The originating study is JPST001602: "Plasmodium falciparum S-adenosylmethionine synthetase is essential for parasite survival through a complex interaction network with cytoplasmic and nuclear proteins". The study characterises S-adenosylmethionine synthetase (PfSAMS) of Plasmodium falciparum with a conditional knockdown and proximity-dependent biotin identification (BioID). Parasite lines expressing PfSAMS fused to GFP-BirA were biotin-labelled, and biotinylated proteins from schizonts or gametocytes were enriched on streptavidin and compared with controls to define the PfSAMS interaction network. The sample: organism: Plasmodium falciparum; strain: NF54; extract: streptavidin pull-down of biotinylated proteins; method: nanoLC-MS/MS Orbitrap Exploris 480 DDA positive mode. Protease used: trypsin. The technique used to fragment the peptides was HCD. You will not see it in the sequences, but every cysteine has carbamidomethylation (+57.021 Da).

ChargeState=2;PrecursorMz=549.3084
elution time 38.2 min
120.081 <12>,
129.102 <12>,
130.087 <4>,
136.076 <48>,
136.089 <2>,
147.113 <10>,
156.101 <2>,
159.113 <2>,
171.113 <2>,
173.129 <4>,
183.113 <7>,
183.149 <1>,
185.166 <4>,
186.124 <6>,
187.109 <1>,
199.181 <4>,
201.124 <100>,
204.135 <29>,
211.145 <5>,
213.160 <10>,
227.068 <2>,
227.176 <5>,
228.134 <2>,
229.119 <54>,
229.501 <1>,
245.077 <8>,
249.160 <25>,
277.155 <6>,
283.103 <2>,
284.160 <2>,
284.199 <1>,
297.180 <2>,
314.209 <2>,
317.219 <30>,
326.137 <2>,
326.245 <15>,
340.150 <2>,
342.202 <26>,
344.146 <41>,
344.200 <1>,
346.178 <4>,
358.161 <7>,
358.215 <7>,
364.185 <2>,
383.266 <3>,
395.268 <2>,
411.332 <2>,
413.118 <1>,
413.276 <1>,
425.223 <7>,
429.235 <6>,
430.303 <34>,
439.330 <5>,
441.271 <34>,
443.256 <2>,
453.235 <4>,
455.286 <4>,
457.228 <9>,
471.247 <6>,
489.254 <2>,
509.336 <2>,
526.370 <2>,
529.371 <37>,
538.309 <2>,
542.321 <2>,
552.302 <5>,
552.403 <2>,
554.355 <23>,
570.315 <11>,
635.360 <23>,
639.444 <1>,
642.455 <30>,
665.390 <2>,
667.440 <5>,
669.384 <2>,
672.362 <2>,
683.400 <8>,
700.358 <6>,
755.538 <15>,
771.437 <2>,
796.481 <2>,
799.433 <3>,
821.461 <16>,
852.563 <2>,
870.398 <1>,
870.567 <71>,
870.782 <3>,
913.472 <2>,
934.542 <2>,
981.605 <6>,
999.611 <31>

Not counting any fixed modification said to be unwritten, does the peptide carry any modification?
None to report.

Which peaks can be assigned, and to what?
  147.11 y1
  425.22 y3
  538.31 y4
  635.36 y5
  821.46 y7
  934.54 y8
  277.16 b2
  364.19 b3
  129.10 y1-H2O
  130.09 y1-NH3
  346.18 b3-H2O
  249.16 a2
  120.08 F immonium
  136.08 Y immonium

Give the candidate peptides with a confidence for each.
YLSVPLFMK
Estimated confidence: firm, 99%
Likely co-fragmented peptide: VEDLIVLLGK (2+), giving y2 204.14, b2 229.12, y3 317.22, b3 344.15, y4 430.30, b4 457.23, y5 529.37, b5 570.32, y6 642.46, b6 669.38, y7 755.54, y8 870.57, y9 999.61